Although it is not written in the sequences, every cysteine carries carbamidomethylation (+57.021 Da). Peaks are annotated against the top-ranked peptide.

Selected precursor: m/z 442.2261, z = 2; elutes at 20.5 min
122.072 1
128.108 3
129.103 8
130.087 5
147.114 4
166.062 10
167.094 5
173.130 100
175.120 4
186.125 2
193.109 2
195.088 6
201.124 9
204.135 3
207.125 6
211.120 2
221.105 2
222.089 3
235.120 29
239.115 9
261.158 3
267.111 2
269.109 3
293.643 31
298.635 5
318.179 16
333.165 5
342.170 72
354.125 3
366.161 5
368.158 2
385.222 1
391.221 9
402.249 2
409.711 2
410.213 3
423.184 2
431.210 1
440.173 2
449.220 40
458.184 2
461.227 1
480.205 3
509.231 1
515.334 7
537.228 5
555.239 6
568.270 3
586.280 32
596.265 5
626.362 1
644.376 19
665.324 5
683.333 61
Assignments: 147.11 y1 +K, 204.14 y2 +G, 261.16 y3 +G, 318.18 y4 +G, 449.22 y5 +M, 586.28 y6 +H, 293.64 y6++, 683.33 y7 +P, 342.17 y7++, 201.12 b2 +SL, 129.10 y1-H2O, 130.09 y1-NH3, 186.13 y2-H2O, 173.13 a2, 207.13 PH-CO internal, 235.12 PH internal, 269.11 HM internal, 366.16 PHM internal, 423.18 PHMG internal, 480.21 PHMGG internal, 537.23 PHMGGG internal
Proposed sequence: SLPHMGGGK
Match probability: 99%
Mods: none
Explained intensity: 77%
Bond coverage: 7 of 8
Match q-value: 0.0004
Protein: Uncharacterized protein LOC113497541 isoform X1 (LOC113497541, A0A7E5VXT7)
Protein's organism: Trichoplusia ni
Residues whose order the peaks leave open: S1-L2

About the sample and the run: Sampled organism(s): Trichoplusia ni. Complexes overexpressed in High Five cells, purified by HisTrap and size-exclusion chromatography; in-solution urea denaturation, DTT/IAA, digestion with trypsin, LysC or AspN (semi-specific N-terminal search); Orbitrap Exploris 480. Sample details: strain: High Five cells; material: purified recombinant human UBR4/KCMF1/CALM1 complex with copurified insect proteins; extract: HisTrap affinity and size-exclusion purification. enzyme=trypsin. MS instrument: Orbitrap Exploris 480 | fragmentation: HCD.